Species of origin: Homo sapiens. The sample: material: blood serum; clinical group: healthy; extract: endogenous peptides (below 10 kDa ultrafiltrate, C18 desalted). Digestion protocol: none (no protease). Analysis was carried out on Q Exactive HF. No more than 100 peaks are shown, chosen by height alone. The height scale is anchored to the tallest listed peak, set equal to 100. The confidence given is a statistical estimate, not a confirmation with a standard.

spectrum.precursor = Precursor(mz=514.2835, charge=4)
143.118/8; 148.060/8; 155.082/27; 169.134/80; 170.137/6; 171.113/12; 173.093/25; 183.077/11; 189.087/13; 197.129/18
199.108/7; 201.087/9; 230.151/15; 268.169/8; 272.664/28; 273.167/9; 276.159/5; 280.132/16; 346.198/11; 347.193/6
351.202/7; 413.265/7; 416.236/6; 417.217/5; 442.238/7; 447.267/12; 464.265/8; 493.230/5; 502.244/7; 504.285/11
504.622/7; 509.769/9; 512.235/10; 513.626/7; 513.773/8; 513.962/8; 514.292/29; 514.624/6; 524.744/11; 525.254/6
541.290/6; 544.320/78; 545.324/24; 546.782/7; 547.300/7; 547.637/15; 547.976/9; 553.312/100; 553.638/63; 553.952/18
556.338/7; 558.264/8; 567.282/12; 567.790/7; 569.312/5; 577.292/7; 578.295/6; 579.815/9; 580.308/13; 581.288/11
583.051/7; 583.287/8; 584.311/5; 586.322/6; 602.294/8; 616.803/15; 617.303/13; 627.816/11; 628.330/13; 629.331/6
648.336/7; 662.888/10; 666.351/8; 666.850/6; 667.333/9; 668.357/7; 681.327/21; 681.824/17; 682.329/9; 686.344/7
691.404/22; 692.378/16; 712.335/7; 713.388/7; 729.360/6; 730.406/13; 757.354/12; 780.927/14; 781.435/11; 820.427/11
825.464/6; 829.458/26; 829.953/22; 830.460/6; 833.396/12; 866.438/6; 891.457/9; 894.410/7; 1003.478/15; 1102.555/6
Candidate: EAPVPTKTKVAVDENKAKE, 0.99
Formula: C89H152N24O31
Calculated monoisotopic mass: 2053.1055 Da
Explained intensity: 35%
Cleavages seen: 12 of 18
Organism: Homo sapiens
Neutral mass: 2053.105 Da
Order not shown by the fragments: E1-A2, T8-K9, A11-V12, D13-K16
Matched peaks: 148.060 -> y1 | 173.093 -> a2 | 183.077 -> b2-H2O | 201.087 -> b2 | 268.169 -> internal APV | 276.159 -> y2 | 280.132 -> b3-H2O | 347.193 -> y3 | 351.202 -> b10+++ | 417.217 -> y7++ | 464.265 -> y17++++ | 493.230 -> y9-H2O++ | 502.244 -> y9++ | 509.769 -> parent-H2O++++ | 553.312 -> y15+++ | 553.638 -> y15+++ isotope | 556.338 -> internal PTKTK | 577.292 -> b6-H2O | 578.295 -> b6-H2O isotope | 586.322 -> y16+++ | 666.351 -> y12++ | 666.850 -> y12++ isotope | 730.406 -> y13++ | 780.927 -> y14++ | 781.435 -> y14++ isotope | 820.427 -> y15-H2O++ | 829.458 -> y15++ | 829.953 -> y15++ isotope | 830.460 -> y15++ 2nd isotope | 833.396 -> y7 | 1003.478 -> y9 | 1102.555 -> y10
Probable second peptide in the scan: TKESSSHHPGIAEFPSRGK [z=4] - 230.151 -> b2 | 447.267 -> y4 | 544.320 -> y5 | 757.354 -> b7 | 891.457 -> y8 | 894.410 -> b8